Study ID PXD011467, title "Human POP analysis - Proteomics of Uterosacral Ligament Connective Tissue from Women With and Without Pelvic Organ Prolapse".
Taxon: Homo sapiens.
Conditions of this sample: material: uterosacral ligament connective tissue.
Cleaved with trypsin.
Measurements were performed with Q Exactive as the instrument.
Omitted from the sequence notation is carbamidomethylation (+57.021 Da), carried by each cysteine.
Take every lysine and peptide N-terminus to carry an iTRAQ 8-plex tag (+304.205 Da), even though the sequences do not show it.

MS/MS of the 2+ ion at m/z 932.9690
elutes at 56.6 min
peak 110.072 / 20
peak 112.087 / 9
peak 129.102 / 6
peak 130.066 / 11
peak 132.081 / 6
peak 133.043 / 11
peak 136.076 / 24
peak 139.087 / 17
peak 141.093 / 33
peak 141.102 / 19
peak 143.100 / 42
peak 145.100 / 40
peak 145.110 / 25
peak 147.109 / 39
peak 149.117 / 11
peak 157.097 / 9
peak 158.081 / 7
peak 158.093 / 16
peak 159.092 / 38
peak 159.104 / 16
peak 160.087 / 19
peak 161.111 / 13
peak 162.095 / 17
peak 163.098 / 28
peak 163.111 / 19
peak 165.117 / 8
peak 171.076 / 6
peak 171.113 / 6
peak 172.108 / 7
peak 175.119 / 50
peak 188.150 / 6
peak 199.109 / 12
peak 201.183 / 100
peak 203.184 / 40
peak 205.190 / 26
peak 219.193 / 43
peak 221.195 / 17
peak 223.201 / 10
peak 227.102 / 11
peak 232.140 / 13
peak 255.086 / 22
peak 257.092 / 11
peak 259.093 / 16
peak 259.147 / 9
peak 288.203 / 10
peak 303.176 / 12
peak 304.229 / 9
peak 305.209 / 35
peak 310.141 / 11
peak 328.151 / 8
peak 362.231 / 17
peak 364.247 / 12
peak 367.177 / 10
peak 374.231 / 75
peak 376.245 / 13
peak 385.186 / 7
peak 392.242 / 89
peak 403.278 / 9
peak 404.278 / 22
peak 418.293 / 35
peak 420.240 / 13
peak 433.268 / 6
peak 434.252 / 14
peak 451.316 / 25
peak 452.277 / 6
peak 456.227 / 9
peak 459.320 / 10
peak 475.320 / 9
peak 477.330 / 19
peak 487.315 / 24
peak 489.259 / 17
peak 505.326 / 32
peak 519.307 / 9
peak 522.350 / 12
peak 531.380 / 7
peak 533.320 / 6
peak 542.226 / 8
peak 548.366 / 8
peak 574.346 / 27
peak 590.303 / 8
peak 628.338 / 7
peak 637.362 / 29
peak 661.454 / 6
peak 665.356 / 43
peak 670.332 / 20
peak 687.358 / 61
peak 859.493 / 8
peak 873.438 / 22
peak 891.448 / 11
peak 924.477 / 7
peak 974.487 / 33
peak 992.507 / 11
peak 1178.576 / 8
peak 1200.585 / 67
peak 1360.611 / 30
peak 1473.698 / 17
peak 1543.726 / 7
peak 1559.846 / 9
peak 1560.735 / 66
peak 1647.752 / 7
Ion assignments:
175.119	y1 +R
232.140	y2 +G
303.176	y3 +A
489.259	y4 +W
590.303	y5 +T
687.358	y6 +P
873.438	y7 +W
974.487	y8 +T
1200.585	y10 +PE
1360.611	y11 +C
1473.698	y12 +L
392.242	b1 +S
505.326	b2 +L
665.356	b3 +C
891.448	b5 +PE
992.507	b6 +T
1178.576	b7 +W
158.093	y1-NH3
670.332	y6-NH3
487.315	b2-H2O
364.247	a1
477.330	a2
637.362	a3
310.141	internal PET-H2O
328.151	internal PET
367.177	internal TWP-H2O
385.186	internal TWP
456.227	internal PTWA
112.087	Imm-R-NH3
133.043	Imm-C(cam)
159.092	Imm-W
Likeliest peptide: SLCPETWPTWAGR [0.99]
Modified residues: only the fixed ones; Calculated monoisotopic mass: 1863.9245 Da; Precursor mass error: -0.5 ppm; Explained intensity: 37%; Bond coverage: 11 of 12; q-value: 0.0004; Protein's organism: Homo sapiens; Neutral mass: 1863.923 Da